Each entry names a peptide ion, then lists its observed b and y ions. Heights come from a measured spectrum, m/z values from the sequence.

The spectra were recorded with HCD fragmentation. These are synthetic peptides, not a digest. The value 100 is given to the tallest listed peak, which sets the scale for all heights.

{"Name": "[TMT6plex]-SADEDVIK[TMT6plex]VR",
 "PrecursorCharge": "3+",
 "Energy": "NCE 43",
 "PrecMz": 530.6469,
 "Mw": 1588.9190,
 "data": {"422.303": [100, "y5++"], "747.336": [95, "b5"], "175.119": [70, "y1"], "503.266": [61, "b3"], "544.337": [28, "y7++"], "632.309": [21, "b4"], "846.404": [19, "b6"], "317.202": [16, "b1"], "658.877": [16, "b8++"], "708.411": [13, "b9++"], "388.239": [12, "b2"], "479.816": [12, "y6++"], "274.187": [11, "y2"], "637.369": [8, "y9++"], "631.445": [7, "y3"], "372.768": [6, "y4++"], "744.529": [6, "y4"], "959.488": [6, "b7"], "316.226": [4, "y3++"], "601.851": [4, "y8++"], "843.598": [4, "y5"], "1202.694": [3, "y8"], "958.625": [2, "y6"], "1087.667": [2, "y7"], "1273.731": [1, "y9"]}}

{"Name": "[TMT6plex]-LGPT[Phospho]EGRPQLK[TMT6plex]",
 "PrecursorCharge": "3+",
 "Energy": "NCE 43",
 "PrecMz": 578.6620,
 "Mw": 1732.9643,
 "data": {"376.276": [100, "y1"], "343.254": [70, "b1"], "714.471": [67, "y4"], "464.301": [66, "y6++"], "400.276": [62, "b2"], "489.360": [53, "y2"], "357.739": [27, "y4++"], "617.418": [20, "y3"], "528.822": [11, "y7++"], "435.790": [5, "y5++"], "497.328": [2, "b3"]}}

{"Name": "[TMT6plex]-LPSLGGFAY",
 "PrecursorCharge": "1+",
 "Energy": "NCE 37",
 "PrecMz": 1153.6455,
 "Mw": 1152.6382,
 "data": {"343.254": [100, "b1"], "527.339": [37, "b3"], "754.466": [19, "b6"], "640.423": [13, "b4"], "697.445": [13, "b5"], "901.534": [11, "b7"], "811.398": [10, "y8"], "440.307": [9, "b2"], "253.118": [5, "y2"], "972.572": [4, "b8"], "182.081": [2, "y1"], "627.314": [1, "y6"]}}

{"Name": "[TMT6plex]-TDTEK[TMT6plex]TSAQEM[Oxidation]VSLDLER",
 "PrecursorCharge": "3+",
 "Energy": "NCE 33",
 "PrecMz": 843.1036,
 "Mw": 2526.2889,
 "data": {"417.246": [100, "y3"], "775.409": [86, "b10++"], "175.119": [71, "y1"], "446.245": [43, "b2"], "611.340": [43, "b7++"], "710.888": [43, "b9++"], "1056.033": [43, "b15++"], "517.300": [29, "b5++"], "646.859": [29, "b8++"], "732.389": [29, "y6"], "331.218": [14, "b1"], "567.824": [14, "b6++"], "676.335": [14, "b4"], "831.457": [14, "y7"], "848.927": [14, "b11++"], "898.461": [14, "b12++"], "941.977": [14, "b13++"]}}

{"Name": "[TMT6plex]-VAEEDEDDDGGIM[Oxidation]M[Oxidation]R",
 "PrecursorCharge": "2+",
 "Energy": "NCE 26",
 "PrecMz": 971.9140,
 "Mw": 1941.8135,
 "data": {"1247.511": [100, "b9"], "696.317": [88, "y6"], "773.388": [52, "b5"], "1132.484": [49, "b8"], "1017.457": [44, "b7"], "926.371": [40, "y8"], "329.239": [39, "b1"], "811.344": [36, "y7"], "529.318": [22, "b3"], "1170.440": [21, "y10"], "400.276": [17, "b2"], "658.361": [17, "b4"], "902.430": [12, "b6"], "1474.638": [11, "b12"], "1614.589": [11, "y14"], "175.119": [10, "y1"], "1361.554": [7, "b11"], "1041.398": [6, "y9"], "1285.467": [6, "y11"], "1414.510": [6, "y12"], "1304.533": [4, "b10"], "1543.552": [4, "y13"], "469.190": [3, "y3"], "1621.674": [3, "b13"], "322.154": [2, "y2"], "639.295": [2, "y5"], "1768.709": [2, "b14"]}}

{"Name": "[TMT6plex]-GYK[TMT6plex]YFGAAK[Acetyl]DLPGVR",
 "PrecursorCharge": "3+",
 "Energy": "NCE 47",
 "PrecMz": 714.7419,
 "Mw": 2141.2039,
 "data": {"541.346": [100, "y5"], "175.119": [82, "y1"], "428.262": [55, "y4"], "287.192": [36, "b1"], "587.837": [21, "b6++"], "450.255": [20, "b2"], "271.176": [18, "y5++"], "623.355": [16, "b7++"], "404.260": [15, "b3++"], "485.792": [10, "b4++"], "559.326": [10, "b5++"], "801.440": [10, "b10++"], "331.209": [8, "y3"], "274.187": [7, "y2"], "658.874": [7, "b8++"], "656.373": [6, "y6"], "1025.574": [6, "y10"], "807.513": [4, "b3"], "1172.642": [4, "y11"], "449.261": [3, "y8++"], "743.927": [3, "b9++"], "897.515": [3, "y8"], "1174.666": [3, "b6"], "1335.706": [3, "y12"], "826.478": [2, "y7"], "968.552": [2, "y9"], "970.576": [2, "b4"], "1117.645": [1, "b5"], "1245.703": [1, "b7"], "1316.740": [1, "b8"]}}

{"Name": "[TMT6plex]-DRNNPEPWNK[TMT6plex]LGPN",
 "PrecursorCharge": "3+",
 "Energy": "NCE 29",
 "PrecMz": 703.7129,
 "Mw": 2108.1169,
 "data": {"478.243": [100, "b6++"], "230.114": [26, "y2"], "365.196": [20, "b4++"], "287.135": [15, "y3"], "526.770": [15, "b7++"], "577.830": [13, "y8++"], "1154.652": [13, "y8"], "413.722": [9, "b5++"], "345.197": [8, "b1"], "619.809": [8, "b8++"], "676.831": [8, "b9++"], "855.460": [8, "b10++"], "955.479": [8, "b6"], "308.174": [6, "b3++"], "871.520": [6, "y6"], "940.513": [6, "b12++"], "729.384": [5, "b4"], "757.477": [5, "y5"], "251.153": [4, "b2++"], "400.219": [4, "y4"], "912.002": [4, "b11++"], "882.971": [3, "y13++"], "133.061": [2, "y1"], "1057.599": [2, "y7"], "501.298": [1, "b2"], "615.341": [1, "b3"], "690.877": [1, "y10++"], "826.437": [1, "b5"], "1380.747": [1, "y10"]}}

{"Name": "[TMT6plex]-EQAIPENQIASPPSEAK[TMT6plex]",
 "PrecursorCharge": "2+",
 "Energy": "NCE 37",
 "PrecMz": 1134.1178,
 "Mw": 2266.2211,
 "data": {"558.308": [100, "b3"], "671.393": [70, "b4"], "857.493": [62, "y6"], "487.271": [36, "b2"], "447.313": [18, "y2"], "376.276": [16, "y1"], "359.213": [15, "b1"], "944.525": [13, "y7"], "760.440": [10, "y5"], "1015.562": [9, "y8"], "576.355": [4, "y3"], "663.387": [4, "y4"], "1139.589": [4, "b8"], "897.488": [3, "b6"], "1011.531": [2, "b7"], "1128.646": [2, "y9"], "1252.673": [2, "b9"], "1596.843": [2, "y13"], "1323.711": [1, "b10"], "1410.743": [1, "b11"]}}

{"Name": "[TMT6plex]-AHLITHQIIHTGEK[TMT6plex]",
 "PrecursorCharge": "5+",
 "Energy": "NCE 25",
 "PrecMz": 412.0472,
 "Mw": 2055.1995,
 "data": {"515.803": [100, "b7++"], "376.276": [68, "y1"], "562.340": [60, "y3"], "438.266": [48, "b2"], "505.318": [42, "y2"], "344.205": [36, "b7+++"], "219.637": [29, "b2++"], "663.387": [29, "y4"], "301.207": [24, "b1"], "551.350": [21, "b3"], "400.727": [20, "y5++"], "572.345": [20, "b8++"], "451.774": [17, "b6++"], "628.887": [17, "b9++"], "465.280": [16, "b10+++"], "276.179": [15, "b3++"], "301.518": [15, "b6+++"], "664.434": [15, "b4"], "502.626": [14, "y11+++"], "765.482": [14, "b5"], "646.370": [13, "y9++"], "540.321": [12, "y12+++"], "577.840": [12, "y8++"], "332.197": [11, "y4++"], "464.931": [11, "y10+++"], "383.245": [9, "b5++"], "431.249": [8, "y9+++"], "800.446": [8, "y5"], "457.269": [7, "y6++"]}}

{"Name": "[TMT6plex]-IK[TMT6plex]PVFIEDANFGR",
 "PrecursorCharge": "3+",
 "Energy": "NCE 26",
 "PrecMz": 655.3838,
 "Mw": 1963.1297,
 "data": {"700.931": [100, "b8++"], "564.289": [51, "y5"], "350.760": [40, "b2++"], "522.354": [32, "b5++"], "448.820": [29, "b4++"], "578.897": [25, "b6++"], "643.418": [19, "b7++"], "811.449": [19, "y12++"], "808.358": [15, "y7"], "1264.632": [14, "y11"], "793.471": [13, "b10++"], "679.316": [12, "y6"], "895.516": [12, "b12++"], "921.442": [11, "y8"], "1068.511": [11, "y9"], "736.450": [10, "b9++"], "343.254": [7, "b1"], "175.119": [6, "y1"], "867.006": [4, "b11++"], "493.252": [3, "y4"], "379.209": [2, "y3"], "632.820": [2, "y11++"], "1167.579": [2, "y10"], "232.140": [1, "y2"]}}

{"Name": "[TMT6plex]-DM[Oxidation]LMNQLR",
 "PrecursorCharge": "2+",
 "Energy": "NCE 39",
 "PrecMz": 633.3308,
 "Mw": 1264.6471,
 "data": {"175.119": [100, "y1"], "345.197": [75, "b1"], "605.317": [25, "b3"], "661.345": [25, "y5"], "774.429": [25, "y6"], "288.203": [8, "y2"], "492.233": [8, "b2"], "530.305": [8, "y4"], "736.357": [8, "b4"], "850.400": [8, "b5"]}}